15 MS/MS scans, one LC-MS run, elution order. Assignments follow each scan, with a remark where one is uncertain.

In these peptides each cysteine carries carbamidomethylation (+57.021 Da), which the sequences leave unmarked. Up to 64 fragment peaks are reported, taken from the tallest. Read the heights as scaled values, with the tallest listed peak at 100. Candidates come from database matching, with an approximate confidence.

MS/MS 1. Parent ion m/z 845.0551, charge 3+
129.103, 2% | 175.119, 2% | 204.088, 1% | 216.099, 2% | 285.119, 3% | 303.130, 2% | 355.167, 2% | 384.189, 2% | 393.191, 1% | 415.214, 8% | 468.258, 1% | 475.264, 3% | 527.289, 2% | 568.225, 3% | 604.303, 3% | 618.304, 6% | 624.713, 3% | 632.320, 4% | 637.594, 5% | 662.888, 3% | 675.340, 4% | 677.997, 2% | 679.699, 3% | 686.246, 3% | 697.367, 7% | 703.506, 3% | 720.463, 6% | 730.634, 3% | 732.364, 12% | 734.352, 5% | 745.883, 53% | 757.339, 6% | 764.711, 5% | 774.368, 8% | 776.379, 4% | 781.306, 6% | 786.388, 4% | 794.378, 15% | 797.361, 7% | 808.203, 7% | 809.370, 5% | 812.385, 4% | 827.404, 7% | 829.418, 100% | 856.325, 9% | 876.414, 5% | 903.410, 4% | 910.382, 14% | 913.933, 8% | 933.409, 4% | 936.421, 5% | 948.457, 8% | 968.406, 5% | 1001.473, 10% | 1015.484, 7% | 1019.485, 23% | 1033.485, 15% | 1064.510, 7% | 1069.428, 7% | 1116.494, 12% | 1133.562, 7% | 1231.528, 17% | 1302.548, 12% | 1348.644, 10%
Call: SQSVPSHAPGAPNADDGDPGAEASAAR isolated at M+1
Confidence: 99%
Cleavages seen: 15 of 26
Identified fragments: 829.418 is y_9; 1019.485 is b_11; 1231.528 is y_13; 794.378 is b_8; 732.364 is y_8; 1302.548 is y_14; 1116.494 is y_12; 1001.473 is y_11; 415.214 is y_9++; 948.457 is b_10; 757.339 is y_16++; 675.340 is y_7; 776.379 is b_8-H2O; 812.385 is y_9-NH3; 604.303 is y_6; 475.264 is y_5; 285.119 is b_3-H2O; 175.119 is y_1; 303.130 is b_3; 216.099 is b_2; 384.189 is b_4-H2O; 393.191 is PSHA internal

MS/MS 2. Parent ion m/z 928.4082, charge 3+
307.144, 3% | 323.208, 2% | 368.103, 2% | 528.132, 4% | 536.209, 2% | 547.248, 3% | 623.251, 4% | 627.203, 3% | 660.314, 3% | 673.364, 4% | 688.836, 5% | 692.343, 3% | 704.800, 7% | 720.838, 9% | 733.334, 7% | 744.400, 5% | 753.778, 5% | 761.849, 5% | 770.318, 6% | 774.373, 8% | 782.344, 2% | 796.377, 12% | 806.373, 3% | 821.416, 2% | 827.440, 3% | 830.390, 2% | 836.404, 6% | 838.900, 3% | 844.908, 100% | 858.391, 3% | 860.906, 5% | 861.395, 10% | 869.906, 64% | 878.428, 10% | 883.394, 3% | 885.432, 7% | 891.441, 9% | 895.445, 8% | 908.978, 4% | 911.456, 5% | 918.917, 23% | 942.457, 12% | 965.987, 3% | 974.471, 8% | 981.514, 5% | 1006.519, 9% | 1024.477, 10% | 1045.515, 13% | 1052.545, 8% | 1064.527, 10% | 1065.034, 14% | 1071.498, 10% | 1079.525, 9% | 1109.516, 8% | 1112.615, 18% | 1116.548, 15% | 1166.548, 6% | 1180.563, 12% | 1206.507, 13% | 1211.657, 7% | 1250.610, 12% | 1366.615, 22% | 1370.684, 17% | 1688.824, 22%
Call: SSGASASGEGEGDPPKGPSAGNLFSGGDCK isolated at M+3
Confidence: 90%
Cleavages seen: 8 of 29
Identified fragments: 844.908 is y_17++; 1366.615 is y_14; 1688.824 is y_17; 796.377 is y_16++; 836.404 is y_17-NH3++; 770.318 is y_7; 623.251 is y_6; 307.144 is y_2; 883.394 is y_8; 536.209 is y_5; 323.208 is PPK internal

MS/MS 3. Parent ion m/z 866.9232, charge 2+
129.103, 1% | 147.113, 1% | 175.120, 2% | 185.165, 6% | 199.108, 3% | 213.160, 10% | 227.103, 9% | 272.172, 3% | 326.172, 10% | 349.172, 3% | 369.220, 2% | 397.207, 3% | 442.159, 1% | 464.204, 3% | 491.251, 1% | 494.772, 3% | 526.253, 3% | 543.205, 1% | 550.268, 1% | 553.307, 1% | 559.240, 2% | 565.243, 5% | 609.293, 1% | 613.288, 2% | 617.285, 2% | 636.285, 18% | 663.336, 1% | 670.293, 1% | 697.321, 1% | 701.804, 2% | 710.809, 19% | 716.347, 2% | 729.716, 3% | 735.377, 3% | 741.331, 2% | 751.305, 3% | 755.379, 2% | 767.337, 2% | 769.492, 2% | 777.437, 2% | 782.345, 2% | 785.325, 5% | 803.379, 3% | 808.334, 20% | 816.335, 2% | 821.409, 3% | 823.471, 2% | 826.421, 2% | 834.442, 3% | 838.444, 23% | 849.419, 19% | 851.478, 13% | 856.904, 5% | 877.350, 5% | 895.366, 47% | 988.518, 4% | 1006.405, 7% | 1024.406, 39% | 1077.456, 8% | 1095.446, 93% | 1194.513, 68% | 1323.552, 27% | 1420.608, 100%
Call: LVVPEVAESGDATDSDK isolated at M+1
Confidence: 99%
Cleavages seen: 14 of 16
Identified fragments: 1420.608 is y_14; 1095.446 is y_11; 1194.513 is y_12; 895.366 is y_9; 1024.406 is y_10; 1323.552 is y_13; 808.334 is y_8; 710.809 is y_14++; 636.285 is y_6; 326.172 is VPE internal; 213.160 is b_2; 227.103 is PE internal; 1006.405 is y_10-H2O; 185.165 is a_2; 877.350 is y_9-H2O; 565.243 is y_5; 199.108 is PE-CO internal; 464.204 is y_4; 751.305 is y_7; 349.172 is y_3; 397.207 is PEVA internal; 526.253 is PEVAE internal; 613.288 is PEVAES internal; 701.804 is y_14-H2O++; 129.103 is y_1-H2O; 147.113 is y_1

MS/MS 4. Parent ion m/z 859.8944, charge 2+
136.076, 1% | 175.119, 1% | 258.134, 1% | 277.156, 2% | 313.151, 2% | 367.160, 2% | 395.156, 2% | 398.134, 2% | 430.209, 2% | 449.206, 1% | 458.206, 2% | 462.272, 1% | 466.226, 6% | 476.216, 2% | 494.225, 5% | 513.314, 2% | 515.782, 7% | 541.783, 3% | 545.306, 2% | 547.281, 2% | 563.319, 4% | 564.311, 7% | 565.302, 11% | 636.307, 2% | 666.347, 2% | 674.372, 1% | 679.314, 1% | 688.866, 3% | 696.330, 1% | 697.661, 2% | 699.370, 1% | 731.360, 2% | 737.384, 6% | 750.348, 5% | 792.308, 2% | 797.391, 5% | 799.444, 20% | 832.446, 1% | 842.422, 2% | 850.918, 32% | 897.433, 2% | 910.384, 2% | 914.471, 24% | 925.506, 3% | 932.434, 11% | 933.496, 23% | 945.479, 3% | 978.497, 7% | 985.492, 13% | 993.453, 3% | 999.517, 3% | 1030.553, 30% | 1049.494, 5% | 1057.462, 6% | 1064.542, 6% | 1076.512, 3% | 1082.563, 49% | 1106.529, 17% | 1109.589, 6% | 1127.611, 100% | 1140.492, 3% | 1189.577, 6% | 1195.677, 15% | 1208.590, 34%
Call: SYM[+15.9949]LTGDALNCLSEK isolated at M+1
Confidence: 50%
Other possibilities: something unlisted (confidence 50%)
Identified fragments: 1106.529 is y_10; 750.348 is y_6; 1049.494 is y_9; 398.134 is b_3; 636.307 is y_5; 136.076 is imm(Y)

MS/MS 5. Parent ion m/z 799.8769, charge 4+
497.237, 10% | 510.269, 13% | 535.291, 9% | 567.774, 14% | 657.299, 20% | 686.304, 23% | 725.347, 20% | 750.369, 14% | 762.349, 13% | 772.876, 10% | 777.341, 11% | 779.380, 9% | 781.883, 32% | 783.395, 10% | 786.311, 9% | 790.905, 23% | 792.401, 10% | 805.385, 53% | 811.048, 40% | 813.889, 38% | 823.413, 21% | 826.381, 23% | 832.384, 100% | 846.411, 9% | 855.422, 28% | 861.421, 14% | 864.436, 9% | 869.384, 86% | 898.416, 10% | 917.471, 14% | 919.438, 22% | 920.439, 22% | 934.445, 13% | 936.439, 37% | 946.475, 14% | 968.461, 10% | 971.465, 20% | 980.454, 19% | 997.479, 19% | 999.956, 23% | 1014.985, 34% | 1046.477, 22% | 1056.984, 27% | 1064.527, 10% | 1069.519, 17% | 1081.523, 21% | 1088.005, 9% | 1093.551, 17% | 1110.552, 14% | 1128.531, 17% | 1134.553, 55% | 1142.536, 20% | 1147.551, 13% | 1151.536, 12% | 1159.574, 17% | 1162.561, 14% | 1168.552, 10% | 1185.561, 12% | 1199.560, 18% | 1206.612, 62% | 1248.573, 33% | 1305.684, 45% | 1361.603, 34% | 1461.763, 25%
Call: IAMGVETPN[+0.9840]GLNCEFLTVDHKPDM[+15.9949]PHEK
Confidence: 65%
Other possibilities: something unlisted (confidence 35%)
Identified fragments: 832.384 is y_21+++; 869.384 is y_7; 1134.553 is y_9; 805.385 is y_7-CH4SO; 781.883 is y_13++; 855.422 is y_14++; 1056.984 is y_17++; 999.956 is y_16++; 657.299 is y_5; 725.347 is y_12++; 971.465 is b_10; 980.454 is y_8-NH3; 997.479 is y_8; 1199.560 is y_20++; 567.774 is y_9++; 510.269 is y_4; 1185.561 is y_10-CH4SO; 497.237 is PN[+0.9840]GLN internal; 772.876 is y_13-H2O++; 846.411 is y_14-H2O++

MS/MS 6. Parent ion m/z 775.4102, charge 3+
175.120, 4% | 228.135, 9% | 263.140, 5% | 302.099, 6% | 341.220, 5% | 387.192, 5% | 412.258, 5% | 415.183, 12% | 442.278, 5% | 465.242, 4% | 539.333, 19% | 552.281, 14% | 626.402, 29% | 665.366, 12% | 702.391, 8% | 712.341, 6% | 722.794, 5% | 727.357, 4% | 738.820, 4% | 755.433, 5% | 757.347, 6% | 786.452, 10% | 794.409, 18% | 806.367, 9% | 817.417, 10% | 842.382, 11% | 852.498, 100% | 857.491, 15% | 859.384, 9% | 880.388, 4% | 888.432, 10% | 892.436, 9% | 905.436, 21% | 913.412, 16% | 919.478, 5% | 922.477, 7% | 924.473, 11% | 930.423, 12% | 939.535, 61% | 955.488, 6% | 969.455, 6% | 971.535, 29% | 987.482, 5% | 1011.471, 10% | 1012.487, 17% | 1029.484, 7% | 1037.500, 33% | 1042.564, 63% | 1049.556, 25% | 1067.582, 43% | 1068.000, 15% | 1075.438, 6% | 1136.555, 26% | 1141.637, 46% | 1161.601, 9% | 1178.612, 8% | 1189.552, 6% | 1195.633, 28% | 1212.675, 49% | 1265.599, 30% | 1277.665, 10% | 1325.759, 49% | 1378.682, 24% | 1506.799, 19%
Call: TNSVDEAAAAVVQQSPEPAAVIR isolated at M+1
Confidence: 90%
Cleavages seen: 10 of 22
Identified fragments: 852.498 is y_8; 939.535 is y_9; 1067.582 is y_10; 626.402 is y_6; 1195.633 is y_11; 1049.556 is y_10-H2O; 930.423 is b_10; 415.183 is VDEA internal; 1277.665 is y_12-NH3; 1011.471 is b_11-H2O; 859.384 is b_9; 1178.612 is y_11-NH3; 1029.484 is b_11; 341.220 is AAVV internal; 755.433 is y_7; 175.120 is y_1

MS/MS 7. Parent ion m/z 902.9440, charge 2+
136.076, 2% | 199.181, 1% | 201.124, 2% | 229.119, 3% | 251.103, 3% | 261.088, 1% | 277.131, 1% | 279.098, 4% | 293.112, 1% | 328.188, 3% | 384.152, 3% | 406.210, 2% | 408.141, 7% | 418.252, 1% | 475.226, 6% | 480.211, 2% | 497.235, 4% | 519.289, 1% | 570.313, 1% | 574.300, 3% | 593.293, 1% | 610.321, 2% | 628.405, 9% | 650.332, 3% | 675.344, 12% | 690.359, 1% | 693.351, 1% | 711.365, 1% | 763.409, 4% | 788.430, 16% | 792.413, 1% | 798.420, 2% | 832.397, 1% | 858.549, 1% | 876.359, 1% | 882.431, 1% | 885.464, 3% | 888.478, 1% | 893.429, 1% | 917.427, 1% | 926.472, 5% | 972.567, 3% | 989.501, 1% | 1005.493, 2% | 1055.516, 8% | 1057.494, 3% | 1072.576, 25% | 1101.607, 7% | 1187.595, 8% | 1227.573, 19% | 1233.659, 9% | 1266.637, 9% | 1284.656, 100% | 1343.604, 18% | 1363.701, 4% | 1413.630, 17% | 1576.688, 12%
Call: [+27.9949]-SYELPDGNIITVGNER
Confidence: 80%
Other possibilities: S[+27.9949]YELPDGNIITVGNER (confidence 5%)
The doubt is over which residue is modified.
Identified fragments for the leading candidate: 1284.656 is y_12; 1072.576 is y_10; 788.430 is y_7; 675.344 is y_6; 1266.637 is y_12-H2O; 1187.595 is y_11; 408.141 is b_3; 475.226 is y_4; 497.235 is PDGNI internal; 279.098 is b_2; 384.152 is PDGN internal; 251.103 is a_2; 574.300 is y_5; 201.124 is TV internal; 136.076 is imm(Y); 610.321 is PDGNII internal; 293.112 is YE internal; 261.088 is b_2-H2O

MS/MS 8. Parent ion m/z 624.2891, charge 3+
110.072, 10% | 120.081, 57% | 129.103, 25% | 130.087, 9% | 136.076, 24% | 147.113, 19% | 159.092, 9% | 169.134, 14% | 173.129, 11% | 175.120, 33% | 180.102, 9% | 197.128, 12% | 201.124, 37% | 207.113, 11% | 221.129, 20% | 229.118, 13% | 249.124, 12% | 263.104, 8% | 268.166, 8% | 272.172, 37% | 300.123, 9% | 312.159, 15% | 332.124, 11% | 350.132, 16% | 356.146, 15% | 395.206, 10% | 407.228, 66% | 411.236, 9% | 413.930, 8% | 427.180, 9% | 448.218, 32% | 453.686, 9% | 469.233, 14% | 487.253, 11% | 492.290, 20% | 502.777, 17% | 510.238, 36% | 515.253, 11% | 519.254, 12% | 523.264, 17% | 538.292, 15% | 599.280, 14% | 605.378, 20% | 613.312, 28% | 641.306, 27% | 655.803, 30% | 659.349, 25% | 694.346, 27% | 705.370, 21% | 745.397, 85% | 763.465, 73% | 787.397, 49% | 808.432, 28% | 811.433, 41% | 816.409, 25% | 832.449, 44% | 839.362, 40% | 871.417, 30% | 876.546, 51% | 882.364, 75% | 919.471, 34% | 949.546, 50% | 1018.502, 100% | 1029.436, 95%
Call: DIKEHAFFGDFDWDK isolated at M+1
Confidence: 99%
Cleavages seen: 8 of 14
Identified fragments: 1029.436 is y_8; 882.364 is y_7; 120.081 is imm(F); 201.124 is a_2; 448.218 is y_3; 694.346 is b_6; 129.103 is y_1-H2O; 147.113 is y_1; 523.264 is b_9++; 312.159 is b_5++; 469.233 is b_4-NH3; 229.118 is b_2; 110.072 is imm(H); 395.206 is KEH internal; 159.092 is imm(W); 130.087 is y_1-NH3

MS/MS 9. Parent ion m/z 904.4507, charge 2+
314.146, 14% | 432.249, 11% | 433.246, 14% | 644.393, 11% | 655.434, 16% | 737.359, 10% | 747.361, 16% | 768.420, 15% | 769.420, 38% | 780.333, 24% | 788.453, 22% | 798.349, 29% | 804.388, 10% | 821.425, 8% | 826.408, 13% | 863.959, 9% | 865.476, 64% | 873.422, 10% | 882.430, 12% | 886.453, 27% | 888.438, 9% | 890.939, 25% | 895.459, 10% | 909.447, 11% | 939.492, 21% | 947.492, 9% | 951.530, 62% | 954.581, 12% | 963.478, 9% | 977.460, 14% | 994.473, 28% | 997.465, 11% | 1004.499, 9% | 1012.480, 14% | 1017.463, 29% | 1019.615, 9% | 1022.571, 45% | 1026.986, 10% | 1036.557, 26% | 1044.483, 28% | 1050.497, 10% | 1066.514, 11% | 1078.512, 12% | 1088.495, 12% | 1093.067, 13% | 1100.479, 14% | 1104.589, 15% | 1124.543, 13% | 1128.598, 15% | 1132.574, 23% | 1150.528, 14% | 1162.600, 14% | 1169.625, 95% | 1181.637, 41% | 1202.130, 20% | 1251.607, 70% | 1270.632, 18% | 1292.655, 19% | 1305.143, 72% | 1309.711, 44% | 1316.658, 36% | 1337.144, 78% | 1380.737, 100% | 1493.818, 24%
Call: FGVSTM[+15.9949]FAYQTLLTGR
Confidence: 70%
Other possibilities: something unlisted (confidence 30%)
Identified fragments: 1169.625 is y_10; 951.530 is y_8; 1022.571 is y_9; 1316.658 is y_11; 788.453 is y_7; 895.459 is p-H2O++

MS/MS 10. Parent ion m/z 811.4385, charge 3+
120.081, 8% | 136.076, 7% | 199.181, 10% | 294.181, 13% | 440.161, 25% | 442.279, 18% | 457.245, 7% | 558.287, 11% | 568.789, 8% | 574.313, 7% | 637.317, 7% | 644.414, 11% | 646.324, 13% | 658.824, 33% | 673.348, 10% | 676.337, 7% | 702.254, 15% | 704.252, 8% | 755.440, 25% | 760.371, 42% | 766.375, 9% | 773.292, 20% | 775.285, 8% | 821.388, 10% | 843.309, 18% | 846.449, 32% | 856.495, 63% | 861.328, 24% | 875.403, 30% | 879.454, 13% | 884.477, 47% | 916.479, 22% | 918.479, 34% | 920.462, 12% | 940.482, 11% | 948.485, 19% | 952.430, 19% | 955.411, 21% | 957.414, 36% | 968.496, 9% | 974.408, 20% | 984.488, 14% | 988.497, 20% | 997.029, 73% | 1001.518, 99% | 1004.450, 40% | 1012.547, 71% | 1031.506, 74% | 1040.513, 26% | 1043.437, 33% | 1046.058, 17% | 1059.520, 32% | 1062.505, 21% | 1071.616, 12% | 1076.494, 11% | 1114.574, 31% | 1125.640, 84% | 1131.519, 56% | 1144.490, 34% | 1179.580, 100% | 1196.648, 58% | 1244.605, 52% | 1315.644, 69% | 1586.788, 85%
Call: LLGGPPPVISALALQENGEYVHR isolated at M+2
Confidence: 90%
Cleavages seen: 8 of 22
Identified fragments: 1586.788 is y_14; 997.029 is y_18++; 1315.644 is y_11; 1131.519 is y_9; 1244.605 is y_10; 760.371 is y_6; 988.497 is y_18-NH3++; 948.485 is y_17++; 294.181 is PPV internal; 199.181 is a_2; 136.076 is imm(Y); 574.313 is y_4

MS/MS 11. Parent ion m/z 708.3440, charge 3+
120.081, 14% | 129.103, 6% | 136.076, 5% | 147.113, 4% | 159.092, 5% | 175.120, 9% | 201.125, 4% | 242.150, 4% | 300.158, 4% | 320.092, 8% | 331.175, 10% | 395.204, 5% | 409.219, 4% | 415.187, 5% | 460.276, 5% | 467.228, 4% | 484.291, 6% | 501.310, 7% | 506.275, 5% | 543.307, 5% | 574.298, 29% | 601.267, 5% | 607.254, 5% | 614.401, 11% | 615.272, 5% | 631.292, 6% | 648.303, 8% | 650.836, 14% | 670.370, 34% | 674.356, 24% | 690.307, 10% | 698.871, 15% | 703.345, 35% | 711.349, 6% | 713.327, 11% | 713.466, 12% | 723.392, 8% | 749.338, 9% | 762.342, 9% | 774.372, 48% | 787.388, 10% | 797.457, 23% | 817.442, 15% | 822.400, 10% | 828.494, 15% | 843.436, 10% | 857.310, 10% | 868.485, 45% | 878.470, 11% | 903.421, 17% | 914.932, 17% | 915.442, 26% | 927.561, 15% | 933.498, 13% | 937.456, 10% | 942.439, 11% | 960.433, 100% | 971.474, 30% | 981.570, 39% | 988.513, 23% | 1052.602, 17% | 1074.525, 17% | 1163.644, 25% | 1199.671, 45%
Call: LWDAEVFSTLGEAEGAEAAR isolated at M+1
Confidence: 90%
Cleavages seen: 7 of 19
Identified fragments: 960.433 is y_10; 774.372 is y_8; 703.345 is y_7; 574.298 is y_6; 903.421 is y_9; 120.081 is imm(F); 942.439 is y_10-H2O; 175.120 is y_1; 615.272 is b_5; 159.092 is imm(W); 415.187 is DAEV internal; 300.158 is AEV internal

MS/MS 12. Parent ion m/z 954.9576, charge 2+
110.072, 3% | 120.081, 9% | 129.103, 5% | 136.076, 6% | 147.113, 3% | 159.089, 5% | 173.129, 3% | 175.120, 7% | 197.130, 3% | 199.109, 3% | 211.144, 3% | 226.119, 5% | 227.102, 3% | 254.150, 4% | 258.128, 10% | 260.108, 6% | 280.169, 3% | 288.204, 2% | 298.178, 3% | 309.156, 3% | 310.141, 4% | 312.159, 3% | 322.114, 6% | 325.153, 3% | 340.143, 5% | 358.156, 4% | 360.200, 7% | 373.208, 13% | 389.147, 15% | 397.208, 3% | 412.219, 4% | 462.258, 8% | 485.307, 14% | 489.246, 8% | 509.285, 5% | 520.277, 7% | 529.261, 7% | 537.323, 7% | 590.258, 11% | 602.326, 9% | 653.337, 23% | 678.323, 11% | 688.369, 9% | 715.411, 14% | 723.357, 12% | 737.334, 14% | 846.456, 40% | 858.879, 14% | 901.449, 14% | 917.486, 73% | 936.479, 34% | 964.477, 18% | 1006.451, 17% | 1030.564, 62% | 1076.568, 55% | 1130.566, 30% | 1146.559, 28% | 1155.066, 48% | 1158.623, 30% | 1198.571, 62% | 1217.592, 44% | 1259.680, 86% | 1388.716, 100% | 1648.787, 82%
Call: MQEMETQLAMLLEGQR isolated at M+1
Confidence: 99%
Cleavages seen: 13 of 15
Identified fragments: 1388.716 is y_12; 1259.680 is y_11; 1648.787 is y_14; 917.486 is y_8; 1030.564 is y_9; 846.456 is y_7; 1158.623 is y_10; 389.147 is b_3; 715.411 is y_6; 602.326 is y_5; 489.246 is y_4; 360.200 is y_3; 175.120 is y_1; 260.108 is b_2

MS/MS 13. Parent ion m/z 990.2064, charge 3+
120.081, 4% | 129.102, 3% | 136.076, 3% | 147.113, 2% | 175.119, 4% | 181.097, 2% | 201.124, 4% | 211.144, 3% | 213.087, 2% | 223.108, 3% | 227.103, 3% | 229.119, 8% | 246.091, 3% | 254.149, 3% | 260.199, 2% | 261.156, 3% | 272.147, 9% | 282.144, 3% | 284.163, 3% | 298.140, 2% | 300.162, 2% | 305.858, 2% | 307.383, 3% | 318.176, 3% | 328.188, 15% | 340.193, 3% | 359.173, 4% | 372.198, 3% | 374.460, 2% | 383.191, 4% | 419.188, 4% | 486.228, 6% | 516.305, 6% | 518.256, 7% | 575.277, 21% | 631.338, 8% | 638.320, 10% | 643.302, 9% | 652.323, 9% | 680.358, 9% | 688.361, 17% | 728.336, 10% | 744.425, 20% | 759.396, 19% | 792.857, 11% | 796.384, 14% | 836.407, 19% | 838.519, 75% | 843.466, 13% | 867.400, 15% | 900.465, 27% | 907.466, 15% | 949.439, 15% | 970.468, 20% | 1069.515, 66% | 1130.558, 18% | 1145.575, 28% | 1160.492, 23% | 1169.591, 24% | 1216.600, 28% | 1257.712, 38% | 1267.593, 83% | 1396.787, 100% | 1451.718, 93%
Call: DIVLAGLRPPPGAPSTSGLVYFAIGEANGK isolated at M+1
Confidence: 90%
Cleavages seen: 11 of 29
Identified fragments: 838.519 is b_8; 1069.515 is y_10; 1257.712 is b_13; 575.277 is y_6; 759.396 is y_8; 688.361 is y_7; 328.188 is b_3; 229.119 is b_2; 518.256 is y_5; 201.124 is a_2; 120.081 is imm(F); 318.176 is y_3; 136.076 is imm(Y); 129.102 is y_1-H2O; 147.113 is y_1

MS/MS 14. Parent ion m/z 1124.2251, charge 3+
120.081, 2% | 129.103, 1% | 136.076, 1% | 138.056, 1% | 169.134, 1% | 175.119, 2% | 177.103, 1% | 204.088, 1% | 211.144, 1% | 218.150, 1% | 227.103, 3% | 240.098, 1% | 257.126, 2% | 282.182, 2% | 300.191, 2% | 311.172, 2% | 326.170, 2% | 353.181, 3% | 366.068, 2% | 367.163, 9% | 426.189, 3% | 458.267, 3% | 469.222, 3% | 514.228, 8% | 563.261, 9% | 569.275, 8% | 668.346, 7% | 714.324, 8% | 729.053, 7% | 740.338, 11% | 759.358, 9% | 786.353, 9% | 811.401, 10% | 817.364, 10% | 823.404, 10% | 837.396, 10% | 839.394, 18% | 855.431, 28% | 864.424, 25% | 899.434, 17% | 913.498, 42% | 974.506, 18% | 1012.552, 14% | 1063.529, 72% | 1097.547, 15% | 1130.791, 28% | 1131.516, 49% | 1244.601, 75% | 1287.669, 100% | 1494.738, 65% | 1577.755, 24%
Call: EHPTGSFVFEIPPGDFPEVPVNLTLSCQQK isolated at M+1
Confidence: 60%
Other possibilities: something unlisted (confidence 40%)
Identified fragments: 1287.669 is y_11; 1244.601 is b_11; 1063.529 is y_19++; 1494.738 is y_27-H2O++; 1131.516 is b_10; 864.424 is y_7; 837.396 is b_8-H2O; 367.163 is PPGD internal; 563.261 is y_4; 514.228 is PPGDF internal; 227.103 is PE internal; 120.081 is imm(F); 311.172 is PVN internal; 257.126 is QQ internal; 326.170 is PEV internal; 129.103 is y_1-H2O; 211.144 is IP internal

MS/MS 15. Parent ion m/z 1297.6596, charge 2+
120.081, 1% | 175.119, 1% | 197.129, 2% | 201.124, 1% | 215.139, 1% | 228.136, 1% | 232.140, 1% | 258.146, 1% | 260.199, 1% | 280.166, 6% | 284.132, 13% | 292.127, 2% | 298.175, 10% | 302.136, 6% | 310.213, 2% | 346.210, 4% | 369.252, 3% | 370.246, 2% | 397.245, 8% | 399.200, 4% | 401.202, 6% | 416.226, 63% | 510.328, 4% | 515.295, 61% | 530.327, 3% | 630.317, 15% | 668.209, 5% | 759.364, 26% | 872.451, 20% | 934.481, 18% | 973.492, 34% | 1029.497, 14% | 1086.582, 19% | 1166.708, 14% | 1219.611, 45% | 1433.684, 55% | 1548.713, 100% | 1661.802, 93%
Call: LTTVLNSGFLDEW[+31.9898]LTLEDVPSGR
Confidence: 90%
Error: +5.2 ppm
Cleavages seen: 13 of 22
Identified fragments: 1548.713 is y_13; 1661.802 is y_14; 416.226 is y_4; 515.295 is y_5; 1433.684 is y_12; 973.492 is y_9; 759.364 is y_7; 872.451 is y_8; 1086.582 is y_10; 630.317 is y_6; 298.175 is b_3-H2O; 397.245 is b_4-H2O; 399.200 is y_4-NH3; 510.328 is b_5-H2O; 292.127 is SGF internal; 197.129 is b_2-H2O; 228.136 is LN internal; 232.140 is y_2; 215.139 is b_2; 201.124 is TV internal; 175.119 is y_1; 120.081 is imm(F)

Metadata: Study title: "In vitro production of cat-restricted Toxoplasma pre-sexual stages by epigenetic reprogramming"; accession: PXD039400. Species in the dataset: Homo sapiens and Toxoplasma gondii RH. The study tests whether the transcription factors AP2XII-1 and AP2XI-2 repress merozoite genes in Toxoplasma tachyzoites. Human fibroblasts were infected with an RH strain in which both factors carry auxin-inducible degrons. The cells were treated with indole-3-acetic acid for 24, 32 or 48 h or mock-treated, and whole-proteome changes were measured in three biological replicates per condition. Recorded for this sample: strain: RH AP2XII-1 mAID / AP2XI-2 mAID; material: infected human foreskin fibroblast cells; genotype: AP2XII-1 and AP2XI-2 conditional double knockdown (auxin-inducible degron); treatment: indole-3-acetic acid (AP2 depletion); time: 48 h; medium: DMEM with 10% fetal bovine serum. Protease for the digest: trypsin. Measured on Q Exactive HF.